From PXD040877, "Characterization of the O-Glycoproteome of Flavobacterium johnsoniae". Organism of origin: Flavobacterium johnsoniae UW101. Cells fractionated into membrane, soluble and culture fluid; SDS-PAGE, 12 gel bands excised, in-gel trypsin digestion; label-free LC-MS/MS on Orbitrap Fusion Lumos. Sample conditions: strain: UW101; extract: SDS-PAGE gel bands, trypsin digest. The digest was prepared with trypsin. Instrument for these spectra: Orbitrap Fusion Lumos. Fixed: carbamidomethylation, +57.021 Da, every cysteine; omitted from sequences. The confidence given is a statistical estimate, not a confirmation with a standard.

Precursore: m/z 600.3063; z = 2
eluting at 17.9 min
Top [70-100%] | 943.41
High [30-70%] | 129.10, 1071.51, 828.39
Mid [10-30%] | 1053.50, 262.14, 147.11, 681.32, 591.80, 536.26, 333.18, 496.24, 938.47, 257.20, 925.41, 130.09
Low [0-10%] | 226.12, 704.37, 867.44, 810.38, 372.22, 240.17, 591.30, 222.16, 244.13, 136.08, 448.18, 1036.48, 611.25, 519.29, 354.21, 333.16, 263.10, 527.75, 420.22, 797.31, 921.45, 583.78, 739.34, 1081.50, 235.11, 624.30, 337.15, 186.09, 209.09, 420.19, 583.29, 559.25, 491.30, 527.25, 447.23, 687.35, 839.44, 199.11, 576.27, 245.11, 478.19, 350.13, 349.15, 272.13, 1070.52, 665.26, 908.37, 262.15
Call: KKDFGQYADK (confident)
Calculated monoisotopic mass: 1198.5982 Da
Error: -0.2 ppm
Matched intensity: 91%
Bond coverage: 9 of 9
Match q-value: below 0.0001
Protein's organism: Flavobacterium johnsoniae
Peak annotations: 147.11 -> y1 | 262.14 -> y2 | 333.18 -> y3 | 496.24 -> y4 | 624.30 -> y5 | 681.32 -> y6 | 828.39 -> y7 | 943.41 -> y8 | 1071.51 -> y9 | 536.26 -> y9^2 | 257.20 -> b2 | 372.22 -> b3 | 519.29 -> b4 | 704.37 -> b6 | 867.44 -> b7 | 938.47 -> b8 | 1053.50 -> b9 | 527.25 -> b9^2 | 129.10 -> y1-H2O | 130.09 -> y1-NH3 | 244.13 -> y2-H2O | 245.11 -> y2-NH3 | 810.38 -> y7-H2O | 925.41 -> y8-H2O | 527.75 -> y9-NH3^2 | 240.17 -> b2-NH3 | 354.21 -> b3-H2O | 687.35 -> b6-NH3 | 921.45 -> b8-NH3 | 1036.48 -> b9-NH3 | 491.30 -> a4 | 839.44 -> a7 | 591.30 -> precursor-H2O^2 | 591.80 -> precursor-NH3^2 | 186.09 -> int GQ | 235.11 -> int YA | 263.10 -> int DF | 333.16 -> int FGQ | 349.15 -> int GQY | 350.13 -> int YAD | 420.19 -> int GQYA | 448.18 -> int DFGQ | 478.19 -> int QYAD | 136.08 -> imm Y